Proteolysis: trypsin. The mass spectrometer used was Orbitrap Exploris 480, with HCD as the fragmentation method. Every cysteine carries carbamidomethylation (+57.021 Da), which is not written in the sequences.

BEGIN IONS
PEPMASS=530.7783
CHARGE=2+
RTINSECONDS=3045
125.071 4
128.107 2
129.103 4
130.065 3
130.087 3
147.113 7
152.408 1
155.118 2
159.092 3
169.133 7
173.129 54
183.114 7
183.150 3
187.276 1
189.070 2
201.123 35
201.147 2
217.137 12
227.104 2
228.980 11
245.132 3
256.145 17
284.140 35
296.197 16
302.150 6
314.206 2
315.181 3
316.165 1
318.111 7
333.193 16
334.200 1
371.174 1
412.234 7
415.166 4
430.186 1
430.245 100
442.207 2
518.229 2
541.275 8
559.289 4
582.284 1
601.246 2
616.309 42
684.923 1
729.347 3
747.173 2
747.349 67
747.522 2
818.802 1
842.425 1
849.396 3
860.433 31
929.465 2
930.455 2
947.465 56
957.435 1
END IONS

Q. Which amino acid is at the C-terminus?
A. It is lysine (K).

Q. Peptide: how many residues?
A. The peptide has 9 residues.

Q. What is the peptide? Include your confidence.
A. ISIMGEPWK
Est. probability: 99%

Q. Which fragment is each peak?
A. 129.103 = y1-H2O, 130.087 = y1-NH3, 147.113 = y1, 159.092 = imm W, 173.129 = a2, 183.114 = b2-H2O, 189.070 = MG internal, 201.123 = b2, 217.137 = IM-CO internal, 227.104 = EP internal, 245.132 = IM internal, 256.145 = PW-CO internal, 284.140 = PW internal, 296.197 = b3-H2O, 314.206 = b3, 315.181 = y2-H2O, 316.165 = y2-NH3, 318.111 = MGE internal, 333.193 = y2, 412.234 = y3-H2O, 415.166 = MGEP internal, 430.245 = y3, 541.275 = y4-H2O, 559.289 = y4, 616.309 = y5, 747.349 = y6, 842.425 = y7-H2O, 860.433 = y7, 947.465 = y8

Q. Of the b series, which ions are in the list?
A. b2 and b3.

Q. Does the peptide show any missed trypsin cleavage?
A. None present.

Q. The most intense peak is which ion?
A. It is y3 at m/z 430.245: the last 3 residues (PWK), charge 1+.

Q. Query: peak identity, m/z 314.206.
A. m/z 314.206 is due to b3, that is, the first 3 residues (ISI), charge 1+.